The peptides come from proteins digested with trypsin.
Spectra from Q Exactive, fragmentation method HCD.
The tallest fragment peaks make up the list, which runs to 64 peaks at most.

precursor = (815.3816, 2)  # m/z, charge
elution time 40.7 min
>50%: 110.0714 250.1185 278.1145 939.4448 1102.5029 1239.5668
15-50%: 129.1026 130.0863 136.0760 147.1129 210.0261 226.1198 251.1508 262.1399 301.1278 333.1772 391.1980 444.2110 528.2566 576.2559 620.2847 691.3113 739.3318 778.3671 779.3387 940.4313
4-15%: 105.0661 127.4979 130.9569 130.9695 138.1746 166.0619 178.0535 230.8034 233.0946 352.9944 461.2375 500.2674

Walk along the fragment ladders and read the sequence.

The precursor sits at m/z 815.3816 with charge 2+, so the neutral mass is 1628.749 Da.

The y ladder begins at 19.018 (water plus a proton) and is read from the C-terminus:
y1 147.1129: +128.0951 = K
y2 262.1399: +115.0270 = D
y3 333.1772: +71.0373 = A
y4 461.2375: +128.0603 = Q
y5 576.2559: +115.0184 = D
y6 739.3318: +163.0759 = Y
y8 939.4448: +200.1130 = maybe L/I + S, or T + V; order not shown
y9 1102.5029: +163.0581 = Y
y10 1239.5668: +137.0639 = H
Interval from the last y ion to the full peptide (MH+): 390.19 = an unassigned stretch

b ions: N-terminus first, starting mass one proton (1.007):
b2 278.1145: +277.1072 = maybe N + Y; order not shown
b3 391.1980: +113.0835 = L/I
b4 528.2566: +137.0586 = H
b5 691.3113: +163.0547 = Y

These singly charged ions give only part of the sequence: [277.1072 Da]LHY[200.1130 Da]YDQADK. Each L may be isoleucine.

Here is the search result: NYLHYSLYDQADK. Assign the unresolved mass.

NY accounts for the 277.1072 gap (calc. 277.106).
SL accounts for the 200.1130 gap (calc. 200.116).
The whole peptide comes to 1628.747 Da, against 1628.749 measured.

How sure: very strong
Peaks accounted for: 110.07 = immonium H, 129.10 = y1-H2O, 130.09 = y1-NH3, 136.08 = immonium Y, 147.11 = y1, 250.12 = a2, 251.15 = int LH, 262.14 = y2, 278.11 = b2, 301.13 = int HY, 333.18 = y3, 391.20 = b3, 444.21 = y4-NH3, 461.24 = y4, 528.26 = b4, 576.26 = y5, 620.28 = y10²⁺, 691.31 = b5, 739.33 = y6, 939.44 = y8, 1102.50 = y9, 1239.57 = y10